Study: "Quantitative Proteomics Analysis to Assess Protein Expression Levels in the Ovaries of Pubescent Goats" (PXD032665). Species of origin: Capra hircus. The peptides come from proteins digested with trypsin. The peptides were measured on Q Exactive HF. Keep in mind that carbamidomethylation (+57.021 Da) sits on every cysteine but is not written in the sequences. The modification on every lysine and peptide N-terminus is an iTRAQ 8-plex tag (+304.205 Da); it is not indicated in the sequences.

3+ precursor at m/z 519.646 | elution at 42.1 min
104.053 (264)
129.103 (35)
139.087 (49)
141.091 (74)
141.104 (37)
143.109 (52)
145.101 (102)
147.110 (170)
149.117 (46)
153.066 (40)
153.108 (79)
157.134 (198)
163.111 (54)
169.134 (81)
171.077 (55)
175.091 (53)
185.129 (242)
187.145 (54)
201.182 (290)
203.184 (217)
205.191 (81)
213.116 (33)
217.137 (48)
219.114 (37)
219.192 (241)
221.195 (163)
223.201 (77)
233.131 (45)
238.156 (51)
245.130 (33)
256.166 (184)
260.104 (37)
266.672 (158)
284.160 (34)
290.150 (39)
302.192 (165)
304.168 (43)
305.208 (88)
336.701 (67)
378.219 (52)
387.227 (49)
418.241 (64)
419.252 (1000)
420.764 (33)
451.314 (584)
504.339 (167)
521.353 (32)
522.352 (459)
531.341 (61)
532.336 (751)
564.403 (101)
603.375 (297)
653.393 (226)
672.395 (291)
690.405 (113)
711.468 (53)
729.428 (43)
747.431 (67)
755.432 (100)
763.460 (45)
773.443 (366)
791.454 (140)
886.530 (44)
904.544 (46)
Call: NIASTLMAK
Confidence in the match: very high, 99%
Mods: only the fixed ones; Monoisotopic mass: 1555.9217 Da; Share of listed intensity explained: 59%; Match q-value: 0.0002; Source protein: Pre-mRNA-processing factor 6 (PRPF6, A0A8C2NRB5); Protein's organism: Capra hircus
Annotation: {"y(1) +K": 451.314, "y(2) +A": 522.352, "y(3) +M": 653.393, "b(1) +N": 419.252, "b(2) +I": 532.336, "b(3) +A": 603.375, "b(4) +S": 690.405, "b(5) +T": 791.454, "b(6) +L": 904.544, "b(4)-18": 672.395, "b(5)-18": 773.443, "b(6)-18": 886.530, "a(2)": 504.339, "a(5)": 763.460, "int IA-28": 157.134, "int IA": 185.129, "int LM-28": 217.137, "int LM": 245.130, "imm. M": 104.053}